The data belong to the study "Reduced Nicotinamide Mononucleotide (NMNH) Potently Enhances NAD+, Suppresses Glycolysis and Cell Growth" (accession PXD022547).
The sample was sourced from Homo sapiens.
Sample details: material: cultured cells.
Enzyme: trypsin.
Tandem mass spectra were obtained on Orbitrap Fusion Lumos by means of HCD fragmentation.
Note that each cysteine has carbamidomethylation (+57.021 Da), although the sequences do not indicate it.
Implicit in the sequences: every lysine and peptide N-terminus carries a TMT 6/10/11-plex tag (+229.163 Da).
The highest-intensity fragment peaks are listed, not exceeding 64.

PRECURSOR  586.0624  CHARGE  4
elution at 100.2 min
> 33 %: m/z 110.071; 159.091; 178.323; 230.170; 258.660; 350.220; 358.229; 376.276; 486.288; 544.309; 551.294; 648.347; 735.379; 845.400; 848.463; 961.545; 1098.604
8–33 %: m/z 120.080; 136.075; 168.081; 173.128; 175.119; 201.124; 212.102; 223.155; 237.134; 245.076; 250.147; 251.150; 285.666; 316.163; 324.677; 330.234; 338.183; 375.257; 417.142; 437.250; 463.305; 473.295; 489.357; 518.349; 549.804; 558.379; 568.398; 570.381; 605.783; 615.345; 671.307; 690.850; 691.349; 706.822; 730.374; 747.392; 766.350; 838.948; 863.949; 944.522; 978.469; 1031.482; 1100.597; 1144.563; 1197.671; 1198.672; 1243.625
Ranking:
1. QWADDWLVHLISPNVYR | 99%
Mods: only the fixed ones; Mass error: -0.6 ppm; Share of listed intensity explained: 72%; Backbone bonds with an ion: 16 of 16; Source protein: Prostaglandin E synthase 2 (PTGES2, Q9H7Z7); Location: 236-252; Organism: Homo sapiens; Residues whose order the peaks leave open: none
Ion assignments:
mz,ion
159.091,Imm-W
848.463,y7
544.309,b2
961.545,y8
358.229,b1
845.400,b5
735.379,y6
110.071,Imm-H
648.347,y5
230.170,intact tag
1098.604,y9
350.220,internal LVH
551.294,y4
615.345,b3
324.677,y5++
691.349,b9++ 13C
1243.625,b8
690.850,b9++
549.804,y9++
175.119,y1
237.134,internal VH
417.142,internal DDW
437.250,y3
730.374,b4
251.150,internal HL
338.183,y2
1031.482,b6
747.392,b10++
212.102,internal PN
223.155,internal HL-CO
330.234,a1
201.124,internal IS
1198.672,y10 13C
136.075,Imm-Y
1197.671,y10
316.163,y5-NH3++
1144.563,b7
173.128,internal IS-CO
463.305,internal LVHL
944.522,y8-NH3
863.949,y14++